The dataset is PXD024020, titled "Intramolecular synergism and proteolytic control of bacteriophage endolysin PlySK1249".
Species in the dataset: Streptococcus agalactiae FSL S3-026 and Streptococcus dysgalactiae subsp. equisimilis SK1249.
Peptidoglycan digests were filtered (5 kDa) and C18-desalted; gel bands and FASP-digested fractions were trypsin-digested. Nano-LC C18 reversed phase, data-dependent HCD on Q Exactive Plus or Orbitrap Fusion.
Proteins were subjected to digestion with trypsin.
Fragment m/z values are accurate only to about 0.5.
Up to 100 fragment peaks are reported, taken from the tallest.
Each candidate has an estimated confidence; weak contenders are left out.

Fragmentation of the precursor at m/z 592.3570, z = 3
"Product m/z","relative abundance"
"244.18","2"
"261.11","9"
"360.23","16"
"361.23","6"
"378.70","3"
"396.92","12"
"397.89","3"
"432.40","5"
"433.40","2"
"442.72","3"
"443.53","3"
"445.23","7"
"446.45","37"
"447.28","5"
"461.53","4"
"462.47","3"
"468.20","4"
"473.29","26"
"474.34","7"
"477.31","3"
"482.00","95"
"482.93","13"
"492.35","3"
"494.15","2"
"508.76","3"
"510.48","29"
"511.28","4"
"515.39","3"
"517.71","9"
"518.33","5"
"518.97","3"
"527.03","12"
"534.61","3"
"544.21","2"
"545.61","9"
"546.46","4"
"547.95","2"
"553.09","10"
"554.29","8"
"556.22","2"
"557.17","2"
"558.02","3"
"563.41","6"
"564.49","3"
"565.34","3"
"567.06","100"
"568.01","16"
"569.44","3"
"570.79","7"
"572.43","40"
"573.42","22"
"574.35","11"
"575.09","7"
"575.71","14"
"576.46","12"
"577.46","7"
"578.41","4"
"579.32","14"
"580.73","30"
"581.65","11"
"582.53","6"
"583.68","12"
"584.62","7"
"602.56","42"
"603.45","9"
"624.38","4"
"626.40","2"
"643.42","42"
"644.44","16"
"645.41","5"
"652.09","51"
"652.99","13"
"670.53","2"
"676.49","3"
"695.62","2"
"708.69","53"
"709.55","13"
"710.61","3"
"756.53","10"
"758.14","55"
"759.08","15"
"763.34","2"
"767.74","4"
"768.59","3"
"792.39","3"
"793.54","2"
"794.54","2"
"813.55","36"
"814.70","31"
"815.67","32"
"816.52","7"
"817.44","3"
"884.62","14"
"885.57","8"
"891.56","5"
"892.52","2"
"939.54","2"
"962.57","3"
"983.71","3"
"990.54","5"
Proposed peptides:
1) LKDHQVAVAGLAVIVNK 99%
Formula: C80H139N23O22; Theoretical neutral mass: 1774.0465 Da; Intensity explained: 58%; Cleavages seen: 9 of 16; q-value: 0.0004; Protein match: Phosphate-binding protein PstS 1 (pstS1, Q8E5K2); Residues: 100-116; Species: Streptococcus agalactiae; Neutral mass: 1774.049 Da
Annotated peaks: 244.18 (y2-NH3), 261.11 (y2), 360.23 (y3), 396.92 (b7++), 446.45 (b8++), 473.29 (y4), 474.34 (y4 isotope), 482.00 (b9++), 492.35 (y10++), 510.48 (b10++), 567.06 (b11++), 572.43 (y5), 602.56 (b12++), 643.42 (y6), 644.44 (y6 isotope), 652.09 (b13++), 708.69 (b14++), 756.53 (y7), 758.14 (b15++), 792.39 (b7), 813.55 (y8), 884.62 (y9), 885.57 (y9 isotope), 891.56 (b8), 892.52 (b8 isotope), 962.57 (b9), 983.71 (y10)